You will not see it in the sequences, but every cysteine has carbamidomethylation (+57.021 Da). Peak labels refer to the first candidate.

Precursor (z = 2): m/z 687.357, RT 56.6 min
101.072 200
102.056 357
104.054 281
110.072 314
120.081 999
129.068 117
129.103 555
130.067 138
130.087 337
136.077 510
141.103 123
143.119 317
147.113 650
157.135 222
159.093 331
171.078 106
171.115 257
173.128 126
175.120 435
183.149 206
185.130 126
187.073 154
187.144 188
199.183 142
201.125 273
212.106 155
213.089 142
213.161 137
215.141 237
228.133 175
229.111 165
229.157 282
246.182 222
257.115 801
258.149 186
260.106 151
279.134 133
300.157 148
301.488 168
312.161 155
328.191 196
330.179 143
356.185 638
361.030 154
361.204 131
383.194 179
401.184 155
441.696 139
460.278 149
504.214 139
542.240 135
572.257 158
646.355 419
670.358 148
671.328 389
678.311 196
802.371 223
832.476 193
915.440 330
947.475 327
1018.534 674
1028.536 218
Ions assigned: 102.056 -> E immonium | 129.103 -> y1-H2O | 130.087 -> y1-NH3 | 147.113 -> y1 | 159.093 -> W immonium | 229.157 -> y2-NH3 | 246.182 -> y2 | 257.115 -> b2 | 328.191 -> a3 | 356.185 -> b3 | 361.204 -> y3 | 401.184 -> internal-WVD | 460.278 -> y4 | 542.240 -> b5 | 646.355 -> y5 | 947.475 -> y8 | 1018.534 -> y9
Candidates: {"[+27.9949]-EVVADSVWVDVK": "strong"}
Calculated mass: 1372.6874 Da
Explained intensity: 39%
Backbone bonds with an ion: 9 of 11
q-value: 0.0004
Precursor neutral mass: 1372.699 Da
Residues whose order the peaks leave open: E1-V2, S6-V7

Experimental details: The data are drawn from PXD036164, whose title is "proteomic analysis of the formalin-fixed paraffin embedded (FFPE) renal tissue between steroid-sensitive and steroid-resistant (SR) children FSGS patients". Biological source: Homo sapiens. Sample conditions: material: kidney biopsy, formalin-fixed paraffin-embedded; clinical group: focal segmental glomerulosclerosis (children). Proteolysis was carried out with trypsin. Mass spectrometer Q Exactive HF, fragmentation HCD.